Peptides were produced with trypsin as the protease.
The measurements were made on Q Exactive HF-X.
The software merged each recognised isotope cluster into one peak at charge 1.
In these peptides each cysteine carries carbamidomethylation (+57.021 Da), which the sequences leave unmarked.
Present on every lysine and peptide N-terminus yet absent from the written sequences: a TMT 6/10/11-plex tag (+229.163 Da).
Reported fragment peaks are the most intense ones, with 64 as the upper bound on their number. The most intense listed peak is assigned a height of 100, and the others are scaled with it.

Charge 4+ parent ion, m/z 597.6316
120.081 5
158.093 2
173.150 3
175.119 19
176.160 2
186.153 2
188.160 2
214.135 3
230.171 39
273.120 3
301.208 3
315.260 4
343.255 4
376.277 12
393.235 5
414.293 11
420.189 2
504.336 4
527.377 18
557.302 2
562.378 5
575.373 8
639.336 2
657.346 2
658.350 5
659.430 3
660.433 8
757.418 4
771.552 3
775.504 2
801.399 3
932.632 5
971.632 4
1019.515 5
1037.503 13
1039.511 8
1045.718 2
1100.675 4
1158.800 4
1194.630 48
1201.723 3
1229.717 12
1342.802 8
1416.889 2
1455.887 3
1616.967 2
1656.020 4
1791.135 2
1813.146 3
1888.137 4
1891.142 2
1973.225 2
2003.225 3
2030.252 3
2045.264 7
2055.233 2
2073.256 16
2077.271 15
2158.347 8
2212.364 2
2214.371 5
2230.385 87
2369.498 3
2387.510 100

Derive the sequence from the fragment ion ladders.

The precursor has m/z 597.6316 and charge 4+, which gives a neutral mass of 2386.497 Da.

The y-ion series, read from the C-terminus, with a start of 19.018 (water plus a proton):
y1 376.277: +357.259 = K(+229.16)
y2 504.336: +128.059 = Q
y3 575.373: +71.037 = A
y4 932.632: +357.259 = K(+229.16)
y5 1045.718: +113.086 = L/I
y6 1158.800: +113.082 = L/I
y8 1416.889: +258.089 = maybe E + E
y10 1616.967: +200.078 = a mass that would fit A + E
y12 2045.264: +428.297 = a mass that would fit A + K(+229.16)
The gap from the last y ion to the whole peptide (MH+) is 342.24, which corresponds to L/I with the terminal +229.16

With a proton (1.007) as the starting point, the b ladder from the N-terminus reads:
b1 343.255: +342.248 = L/I with the terminal +229.16
b2 414.293: +71.038 = A
b3 771.552: +357.259 = K(+229.16)
b5 971.632: +200.080 = a mass that would fit A + E
b6 1100.675: +129.043 = E
b7 1229.717: +129.042 = E
b8 1342.802: +113.085 = L/I
b9 1455.887: +113.085 = L/I
b10 1813.146: +357.259 = K(+229.16)
Gap between the last b ion and the whole peptide (MH+, less water): 556.35 = an unassigned stretch

So far the sequence reads LAK{200.080}EELLKAQK, with masses in place of the unread parts. Mass does not tell L from I, so L stands for either.

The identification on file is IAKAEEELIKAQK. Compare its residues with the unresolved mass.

- AE: calculated 200.080, observed 200.080
The whole peptide comes to 2386.497 Da, against 2386.497 measured.

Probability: 0.99
Peaks accounted for: cleaved tag (230.171), a(1) (315.260), b(1) (343.255), y(1) (376.277), b(2) (414.293), y(2) (504.336), y(3) (575.373), b(3) (771.552), y(4) (932.632), b(5) (971.632), y(5) (1045.718), b(6) (1100.675), y(6) (1158.800), a(7) (1201.723), b(7) (1229.717), b(8) (1342.802), y(8) (1416.889), b(9) (1455.887), y(10) (1616.967), b(10) (1813.146), y(12) (2045.264), parent (2387.510)